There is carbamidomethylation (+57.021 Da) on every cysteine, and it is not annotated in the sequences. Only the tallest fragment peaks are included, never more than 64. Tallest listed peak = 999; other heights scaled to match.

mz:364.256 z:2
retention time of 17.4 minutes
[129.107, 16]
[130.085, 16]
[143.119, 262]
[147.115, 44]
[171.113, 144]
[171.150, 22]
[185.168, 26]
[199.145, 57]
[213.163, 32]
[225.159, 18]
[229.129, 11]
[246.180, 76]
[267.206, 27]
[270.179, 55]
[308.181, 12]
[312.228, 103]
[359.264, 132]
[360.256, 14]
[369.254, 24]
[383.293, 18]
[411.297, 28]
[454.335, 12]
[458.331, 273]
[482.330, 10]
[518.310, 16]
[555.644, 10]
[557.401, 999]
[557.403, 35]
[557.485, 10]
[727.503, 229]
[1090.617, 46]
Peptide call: GIVVLVK (50%); else GIVVIVK (50%)
Mass alone cannot separate the I and L versions.
Ion assignments, assuming the first:
y4: 458.331
a2: 143.119
parent: 727.503
b2: 171.113
y3: 359.264
internal IVV: 312.228
y2: 246.180
b3: 270.179
y1: 147.115
y5: 557.403
internal VVLV: 411.297
b4: 369.254
y1-NH3: 130.085
a5: 454.335
b5: 482.330

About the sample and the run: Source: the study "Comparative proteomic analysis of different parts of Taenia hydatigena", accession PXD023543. Taxon: Taenia hydatigena. Proteins were proteolysed with trypsin. The peptides were measured on TripleTOF 5600.